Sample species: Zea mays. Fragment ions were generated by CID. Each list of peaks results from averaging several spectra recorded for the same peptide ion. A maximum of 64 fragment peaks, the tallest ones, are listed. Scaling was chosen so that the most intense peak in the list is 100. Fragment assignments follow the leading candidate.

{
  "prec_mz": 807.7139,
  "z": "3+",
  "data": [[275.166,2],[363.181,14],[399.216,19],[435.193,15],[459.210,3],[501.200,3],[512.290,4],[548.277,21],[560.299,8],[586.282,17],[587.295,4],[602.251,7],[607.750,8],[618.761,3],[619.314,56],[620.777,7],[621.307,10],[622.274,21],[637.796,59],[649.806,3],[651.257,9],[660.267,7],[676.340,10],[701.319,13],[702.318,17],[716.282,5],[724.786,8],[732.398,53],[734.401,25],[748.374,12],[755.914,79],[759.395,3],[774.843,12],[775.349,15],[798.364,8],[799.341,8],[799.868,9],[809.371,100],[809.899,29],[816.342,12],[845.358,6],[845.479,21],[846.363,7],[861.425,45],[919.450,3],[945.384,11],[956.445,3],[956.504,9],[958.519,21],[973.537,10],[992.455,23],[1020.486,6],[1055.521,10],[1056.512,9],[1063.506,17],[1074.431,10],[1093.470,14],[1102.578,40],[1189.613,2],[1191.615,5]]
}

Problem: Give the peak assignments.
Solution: [(275.166, "y2"), (435.193, "y3"), (548.277, "y4"), (619.314, "y5"), (732.398, "y6"), (845.479, "y7"), (973.537, "y8"), (1102.578, "y9"), (1189.613, "y10"), (602.251, "b5"), (701.319, "b6"), (816.342, "b7"), (945.384, "b8"), (1074.431, "b9"), (956.504, "y8-NH3")]

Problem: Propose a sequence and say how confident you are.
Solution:
1. VLNC(+57.02)DVDEESASEQLIALC(+57.02)QK: 99%

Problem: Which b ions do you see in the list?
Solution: b5, b6, b7, b8 and b9.

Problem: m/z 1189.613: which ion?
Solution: The peak at m/z 1189.613 is assigned to y10, which represents the last 10 residues (SEQLIALCQK), charge 1+.

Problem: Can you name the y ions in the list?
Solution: y2, y3, y4, y5, y6, y7, y8, y9 and y10.